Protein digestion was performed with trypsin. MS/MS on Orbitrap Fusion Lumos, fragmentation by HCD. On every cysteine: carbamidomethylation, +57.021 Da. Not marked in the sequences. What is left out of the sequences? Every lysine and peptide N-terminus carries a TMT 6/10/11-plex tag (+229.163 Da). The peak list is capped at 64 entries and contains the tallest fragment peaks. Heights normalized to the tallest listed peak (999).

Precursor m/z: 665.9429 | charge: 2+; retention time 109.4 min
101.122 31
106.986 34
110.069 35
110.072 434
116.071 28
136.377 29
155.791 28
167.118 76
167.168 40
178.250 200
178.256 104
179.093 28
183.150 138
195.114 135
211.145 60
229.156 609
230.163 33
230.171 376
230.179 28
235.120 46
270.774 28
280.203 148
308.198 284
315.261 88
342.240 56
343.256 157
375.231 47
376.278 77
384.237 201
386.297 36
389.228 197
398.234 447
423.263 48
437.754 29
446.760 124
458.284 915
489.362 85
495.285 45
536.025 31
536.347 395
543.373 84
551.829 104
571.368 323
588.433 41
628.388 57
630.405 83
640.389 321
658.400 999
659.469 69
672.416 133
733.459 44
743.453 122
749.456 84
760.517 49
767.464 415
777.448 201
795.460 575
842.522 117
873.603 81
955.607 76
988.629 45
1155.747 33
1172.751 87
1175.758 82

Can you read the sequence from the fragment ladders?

From precursor m/z 665.9429 and charge 2+, the neutral mass comes to 1329.871 Da.

Here is the y series, read from the C-terminus and starting from water plus a proton (19.018):
y1 376.278: +357.260 = K(+229.16)
y2 489.362: +113.084 = L/I
y3 588.433: +99.071 = V
y4 659.469: +71.036 = A
y5 760.517: +101.048 = T
y6 873.603: +113.086 = L/I
y7 988.629: +115.026 = D
From the last y ion to the intact peptide (MH+): 342.25 = L/I with the terminal +229.16

b series read N-terminus first; origin at a proton (1.007):
b1 343.256: +342.249 = L/I with the terminal +229.16
b2 458.284: +115.028 = D
b3 571.368: +113.084 = L/I
b4 672.416: +101.048 = T
b5 743.453: +71.037 = A
b6 842.522: +99.069 = V
b7 955.607: +113.085 = L/I
MH+ minus water minus the last b ion: 357.26 = K(+229.16)

Calculated mass 1329.864 Da; matched peptide LDLTAVLK. The mass differences alone cannot distinguish L from I.

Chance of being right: 99%
Labelled peaks: 230.171: cleaved tag, 315.261: a1, 343.256: b1, 376.278: y1, 458.284: b2, 489.362: y2, 543.373: a3, 571.368: b3, 588.433: y3, 659.469: y4, 672.416: b4, 743.453: b5, 760.517: y5, 842.522: b6, 873.603: y6, 955.607: b7, 988.629: y7